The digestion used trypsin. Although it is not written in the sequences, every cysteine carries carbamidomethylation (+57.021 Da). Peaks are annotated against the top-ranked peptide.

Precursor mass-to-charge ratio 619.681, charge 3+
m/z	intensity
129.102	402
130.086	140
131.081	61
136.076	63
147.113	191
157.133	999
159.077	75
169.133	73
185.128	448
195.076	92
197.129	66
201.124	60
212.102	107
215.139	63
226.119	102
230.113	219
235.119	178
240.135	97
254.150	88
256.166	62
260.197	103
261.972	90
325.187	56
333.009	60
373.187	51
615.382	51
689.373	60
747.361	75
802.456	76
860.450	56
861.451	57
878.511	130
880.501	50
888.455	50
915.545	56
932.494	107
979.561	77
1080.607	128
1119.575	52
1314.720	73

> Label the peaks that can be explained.
147.113,y1 +K
260.197,y2 +I
878.511,y7
979.561,y8 +T
1080.607,y9 +T
1314.720,y11 +PH
185.128,b2 +AL
256.166,b3 +A
129.102,y1-H2O
130.086,y1-NH3
325.187,b4-H2O
157.133,a2
131.081,int AS-CO
159.077,int AS
201.124,int SL
235.119,int PH

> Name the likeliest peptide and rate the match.
ALASLSPHTTPINFFIK (99%)

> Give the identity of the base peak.
Ion: a2. m/z: 157.133. Corresponds to the first 2 residues (AL), charge 1+, minus CO.